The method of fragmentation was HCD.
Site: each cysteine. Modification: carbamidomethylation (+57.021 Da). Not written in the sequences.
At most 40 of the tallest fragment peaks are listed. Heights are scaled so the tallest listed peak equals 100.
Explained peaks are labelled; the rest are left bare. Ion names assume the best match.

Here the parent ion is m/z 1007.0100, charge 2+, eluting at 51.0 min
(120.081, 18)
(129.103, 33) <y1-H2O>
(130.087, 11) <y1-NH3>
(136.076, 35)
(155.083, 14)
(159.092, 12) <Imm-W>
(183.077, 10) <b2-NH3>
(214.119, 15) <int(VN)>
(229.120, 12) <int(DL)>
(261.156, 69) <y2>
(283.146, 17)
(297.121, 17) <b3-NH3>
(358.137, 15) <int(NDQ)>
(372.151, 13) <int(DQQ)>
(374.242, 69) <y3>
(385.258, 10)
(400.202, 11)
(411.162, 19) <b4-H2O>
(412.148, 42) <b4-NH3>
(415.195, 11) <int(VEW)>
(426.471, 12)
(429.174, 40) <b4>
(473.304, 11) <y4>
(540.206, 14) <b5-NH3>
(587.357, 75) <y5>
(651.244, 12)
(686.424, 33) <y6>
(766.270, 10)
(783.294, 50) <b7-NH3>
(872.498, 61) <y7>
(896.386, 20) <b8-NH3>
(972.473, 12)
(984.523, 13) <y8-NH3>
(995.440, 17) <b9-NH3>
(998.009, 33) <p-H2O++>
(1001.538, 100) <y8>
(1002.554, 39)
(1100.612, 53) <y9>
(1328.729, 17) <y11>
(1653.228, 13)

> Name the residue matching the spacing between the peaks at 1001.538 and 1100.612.
The difference is 99.074, which corresponds to valine (V), residue mass 99.068.

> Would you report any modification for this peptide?
Negative.

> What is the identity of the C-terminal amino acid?
Residue: lysine (K).

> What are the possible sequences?
QANDQQDLVEWVNVLNK
Confidence: 99%
Alternative assignments: none found

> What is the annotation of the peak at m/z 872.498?
m/z 872.498, ion y7, the last 7 residues (WVNVLNK), charge 1+.

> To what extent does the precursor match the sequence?
Theoretical m/z 1007.0054; mass error +4.5 ppm.

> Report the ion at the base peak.
The signal at m/z 1001.538 is annotated y8: the last 8 residues (EWVNVLNK), charge 1+.